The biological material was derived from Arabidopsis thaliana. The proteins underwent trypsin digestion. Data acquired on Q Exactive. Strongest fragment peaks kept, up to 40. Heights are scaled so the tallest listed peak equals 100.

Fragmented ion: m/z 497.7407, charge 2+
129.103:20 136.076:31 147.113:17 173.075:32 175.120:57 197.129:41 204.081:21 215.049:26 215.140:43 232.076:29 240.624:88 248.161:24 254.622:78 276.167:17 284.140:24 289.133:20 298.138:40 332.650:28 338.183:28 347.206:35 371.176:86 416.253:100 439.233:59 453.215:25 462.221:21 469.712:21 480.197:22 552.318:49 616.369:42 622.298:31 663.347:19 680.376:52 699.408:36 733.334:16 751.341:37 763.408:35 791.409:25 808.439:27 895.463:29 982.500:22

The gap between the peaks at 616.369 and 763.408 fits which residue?
The observed gap, 147.039, agrees with the residue mass of methionine (M) with oxidation, 147.035.

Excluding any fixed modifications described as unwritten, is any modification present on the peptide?
Yes, modified as follows: carbamidomethylation on C2 and oxidation on M3.

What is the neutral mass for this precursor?
First m/z − 1.00728, then × 2: 993.467 Da.

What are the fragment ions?
147.113: y1, 248.161: y2, 416.253: y4, 616.369: y6, 763.408: y7, 462.221: y8 2+, 232.076: b2, 129.103: y1-H2O, 699.408: y7-CH4SO, 453.215: y8-H2O 2+, 204.081: a2

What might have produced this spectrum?
AC(cam)M(ox)SLPATK (confidence 99%)

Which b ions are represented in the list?
b2.

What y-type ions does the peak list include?
y1, y2, y4, y6, y7 and y8.